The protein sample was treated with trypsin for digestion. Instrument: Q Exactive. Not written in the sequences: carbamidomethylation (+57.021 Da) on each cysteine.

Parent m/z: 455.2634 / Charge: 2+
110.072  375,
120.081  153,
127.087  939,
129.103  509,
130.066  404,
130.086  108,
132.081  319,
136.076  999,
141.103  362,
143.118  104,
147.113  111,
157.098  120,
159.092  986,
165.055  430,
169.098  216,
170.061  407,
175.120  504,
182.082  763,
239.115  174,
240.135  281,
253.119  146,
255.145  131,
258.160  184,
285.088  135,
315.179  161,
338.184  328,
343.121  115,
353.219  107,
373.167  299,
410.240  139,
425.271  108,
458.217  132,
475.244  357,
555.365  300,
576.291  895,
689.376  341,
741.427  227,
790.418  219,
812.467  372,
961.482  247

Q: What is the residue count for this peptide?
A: 9 residues.

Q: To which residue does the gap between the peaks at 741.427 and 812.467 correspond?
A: The gap comes to 71.040. The residue that fits is alanine (A), residue mass 71.037.

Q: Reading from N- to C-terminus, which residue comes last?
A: Arginine, R.

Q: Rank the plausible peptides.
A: PAADGLLPR
Match confidence: firm, 99%
Also possible: none found

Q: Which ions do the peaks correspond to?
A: 175.120 y_1, 555.365 y_5, 741.427 y_7, 812.467 y_8, 169.098 b_2, 240.135 b_3, 255.145 y_2-NH3, 141.103 a_2

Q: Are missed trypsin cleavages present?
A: Count: 0.